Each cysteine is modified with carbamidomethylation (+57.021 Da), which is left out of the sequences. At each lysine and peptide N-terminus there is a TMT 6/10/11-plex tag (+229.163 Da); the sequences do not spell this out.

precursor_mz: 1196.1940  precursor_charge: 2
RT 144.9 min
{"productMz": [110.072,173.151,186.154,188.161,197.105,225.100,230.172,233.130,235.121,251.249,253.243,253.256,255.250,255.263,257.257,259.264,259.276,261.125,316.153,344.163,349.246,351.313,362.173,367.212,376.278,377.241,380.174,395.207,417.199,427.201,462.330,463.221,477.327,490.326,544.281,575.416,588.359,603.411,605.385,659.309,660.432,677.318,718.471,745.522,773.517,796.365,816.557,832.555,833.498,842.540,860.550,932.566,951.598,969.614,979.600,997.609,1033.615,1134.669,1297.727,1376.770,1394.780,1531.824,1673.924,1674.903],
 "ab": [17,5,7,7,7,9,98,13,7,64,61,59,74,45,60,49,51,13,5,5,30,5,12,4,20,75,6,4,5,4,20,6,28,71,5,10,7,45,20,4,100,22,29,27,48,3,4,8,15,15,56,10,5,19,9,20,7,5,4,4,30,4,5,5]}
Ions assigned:
376.278  y1 +K
477.327  y2 +T
605.385  y3 +Q
718.471  y4 +I
833.498  y5 +D
932.566  y6 +V
1033.615  y7 +T
1134.669  y8 +T
1297.727  y9 +Y
1394.780  y10 +P
377.241  b1 +F
490.326  b2 +L
603.411  b3 +L
660.432  b4 +G
773.517  b5 +I
860.550  b6 +S
997.609  b7 +H
1673.924  b13
588.359  y3-NH3
1376.770  y10-H2O
842.540  b6-H2O
979.600  b7-H2O
349.246  a1
462.330  a2
575.416  a3
745.522  a5
832.555  a6
969.614  a7
197.105  internal SH-CO
225.100  internal SH
233.130  internal PY-CO
235.121  internal HP
261.125  internal PY
316.153  internal TVD
344.163  internal PYT-H2O
362.173  internal PYT
395.207  internal GISH
417.199  internal TTVD
463.221  internal PYTT
677.318  internal PYTTVD
110.072  Imm-H
230.172  intact tag
Call: FLLGISHPYTTVDIQTK
ID confidence: secure
Modifications: only the fixed ones
Chemical formula: C106[13C]8H181N23[15N]2O30
Theoretical neutral mass: 2390.3615 Da
Error: +5.0 ppm
Intensity explained: 64%
Bonds covered: 16 of 16
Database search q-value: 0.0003
Measured neutral mass: 2390.373 Da
Order not shown by the fragments: none

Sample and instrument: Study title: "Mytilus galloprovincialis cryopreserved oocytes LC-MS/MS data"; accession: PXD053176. Sample species: Mytilus galloprovincialis. Recorded for this sample: material: oocytes; multiplexed conditions: seawater control, DMSO 1.5 M, ethylene glycol 1.5 M, each cryoprotectant with flash freezing or monitored slow freezing; fraction: 8. For digestion, trypsin was used. The mass spectrometer was LTQ Orbitrap Elite.